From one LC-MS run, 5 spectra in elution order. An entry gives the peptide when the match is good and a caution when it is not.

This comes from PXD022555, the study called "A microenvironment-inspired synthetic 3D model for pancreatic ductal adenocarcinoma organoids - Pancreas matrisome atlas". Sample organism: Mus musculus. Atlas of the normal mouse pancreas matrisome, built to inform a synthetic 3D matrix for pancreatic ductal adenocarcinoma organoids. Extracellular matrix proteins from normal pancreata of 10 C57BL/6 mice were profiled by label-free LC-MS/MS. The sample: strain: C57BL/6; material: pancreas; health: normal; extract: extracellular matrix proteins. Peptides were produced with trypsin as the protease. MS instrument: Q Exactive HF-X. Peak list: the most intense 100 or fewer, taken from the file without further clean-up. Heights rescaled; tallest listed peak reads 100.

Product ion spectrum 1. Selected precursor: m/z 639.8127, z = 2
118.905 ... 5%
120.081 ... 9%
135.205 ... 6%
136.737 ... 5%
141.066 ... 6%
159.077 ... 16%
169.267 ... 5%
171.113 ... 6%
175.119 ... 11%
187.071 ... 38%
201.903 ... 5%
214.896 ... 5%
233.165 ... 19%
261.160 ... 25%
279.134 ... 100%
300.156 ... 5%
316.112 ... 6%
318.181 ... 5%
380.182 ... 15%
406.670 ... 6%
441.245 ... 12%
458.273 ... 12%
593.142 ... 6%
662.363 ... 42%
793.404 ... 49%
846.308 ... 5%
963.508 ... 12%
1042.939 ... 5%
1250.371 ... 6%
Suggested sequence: GEEGIMGFP(ox)GIR (70%)
Marked peaks: 120.081 (Imm-F) | 159.077 (a(2)+) | 171.113 (int. GI) | 175.119 (y(1)+) | 187.071 (b(2)+) | 300.156 (int. EGI) | 316.112 (b(3)+) | 441.245 (y(4)-NH3+) | 458.273 (y(4)+) | 662.363 (y(6)+) | 793.404 (y(7)+) | 963.508 (y(9)+)

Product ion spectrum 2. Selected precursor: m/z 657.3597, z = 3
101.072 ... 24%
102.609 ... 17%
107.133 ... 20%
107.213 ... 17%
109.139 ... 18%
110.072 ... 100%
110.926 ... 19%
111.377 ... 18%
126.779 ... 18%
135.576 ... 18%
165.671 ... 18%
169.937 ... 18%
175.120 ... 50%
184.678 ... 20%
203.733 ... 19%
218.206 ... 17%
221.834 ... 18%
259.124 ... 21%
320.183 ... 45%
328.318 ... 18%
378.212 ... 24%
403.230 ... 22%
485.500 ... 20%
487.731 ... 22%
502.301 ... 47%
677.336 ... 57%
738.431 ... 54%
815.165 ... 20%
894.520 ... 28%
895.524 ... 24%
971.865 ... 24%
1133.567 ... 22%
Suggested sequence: (fo)-VIHGNQIATNGVVHVIDR (90%)
Theoretical neutral mass: 1969.0494 Da; Matched intensity: 57%; Protein: Periostin (Postn, Q62009)
Marked peaks: 101.072 (Imm-Q) | 110.072 (Imm-H) | 175.120 (y(1)+) | 320.183 (y(5)++) | 378.212 (b(3)+) | 403.230 (y(3)+) | 502.301 (y(4)+) | 677.336 (b(6)+) | 738.431 (y(6)+) | 894.520 (y(8)+) | 895.524 (y(8)+ iso1) | 1133.567 (b(11)+)

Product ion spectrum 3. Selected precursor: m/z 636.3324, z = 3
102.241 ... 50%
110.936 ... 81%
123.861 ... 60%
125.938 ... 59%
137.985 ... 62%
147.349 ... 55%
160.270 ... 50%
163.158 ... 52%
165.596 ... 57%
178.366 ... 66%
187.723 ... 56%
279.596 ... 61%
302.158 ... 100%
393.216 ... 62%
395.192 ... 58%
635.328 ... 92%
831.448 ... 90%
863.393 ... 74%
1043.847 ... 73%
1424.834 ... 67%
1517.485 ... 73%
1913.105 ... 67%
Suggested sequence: unassigned

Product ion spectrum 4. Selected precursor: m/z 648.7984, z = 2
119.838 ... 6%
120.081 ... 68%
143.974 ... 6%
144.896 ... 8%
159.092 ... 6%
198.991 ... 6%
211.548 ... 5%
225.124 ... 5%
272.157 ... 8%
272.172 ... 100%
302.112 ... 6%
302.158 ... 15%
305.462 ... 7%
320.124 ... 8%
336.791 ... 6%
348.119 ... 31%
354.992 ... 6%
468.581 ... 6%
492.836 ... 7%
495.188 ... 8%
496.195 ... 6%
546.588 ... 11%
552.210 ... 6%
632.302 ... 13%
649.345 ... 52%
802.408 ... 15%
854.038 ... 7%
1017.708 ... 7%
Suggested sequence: (fo)-DGFFGLSASDPR (35%)
Marked peaks: 120.081 (Imm-F) | 272.172 (y(2)+) | 320.124 (a(3)+) | 348.119 (b(3)+) | 495.188 (b(4)+) | 552.210 (b(5)+) | 632.302 (y(6)+) | 802.408 (y(8)+)

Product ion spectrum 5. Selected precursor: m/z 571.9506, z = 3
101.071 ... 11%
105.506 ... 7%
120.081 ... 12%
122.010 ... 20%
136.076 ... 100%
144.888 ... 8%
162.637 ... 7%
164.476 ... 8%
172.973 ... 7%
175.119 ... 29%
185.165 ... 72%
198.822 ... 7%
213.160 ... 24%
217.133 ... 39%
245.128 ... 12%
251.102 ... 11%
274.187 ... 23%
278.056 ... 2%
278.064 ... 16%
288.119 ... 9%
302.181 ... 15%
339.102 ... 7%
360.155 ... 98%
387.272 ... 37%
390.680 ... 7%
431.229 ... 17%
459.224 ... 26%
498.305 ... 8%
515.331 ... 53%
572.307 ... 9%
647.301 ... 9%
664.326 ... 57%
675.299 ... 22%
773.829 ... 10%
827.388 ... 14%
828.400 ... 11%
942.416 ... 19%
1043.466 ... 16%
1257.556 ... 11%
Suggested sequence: VLPFN(deam)VTDYC(mmts)QLVR (90%)
Theoretical neutral mass: 1712.8266 Da; Matched intensity: 81%; Protein: Fibrillin-1 (Fbn1, Q61554)
Marked peaks: 101.071 (Imm-Q) | 120.081 (Imm-F) | 136.076 (Imm-Y) | 175.119 (y(1)+) | 185.165 (a(2)+) | 213.160 (b(2)+) | 217.133 (int. PF-CO) | 245.128 (int. PF) | 274.187 (y(2)+) | 278.064 (int. C(mmts)Q) | 360.155 (int. PFN(deam)) | 387.272 (y(3)+) | 459.224 (int. PFN(deam)V) | 498.305 (y(4)-NH3+) | 515.331 (y(4)+) | 647.301 (y(5)-NH3+) | 664.326 (y(5)+) | 675.299 (int. PFN(deam)VTD) | 827.388 (y(6)+) | 942.416 (y(7)+) | 1043.466 (y(8)+) | 1257.556 (y(10)+)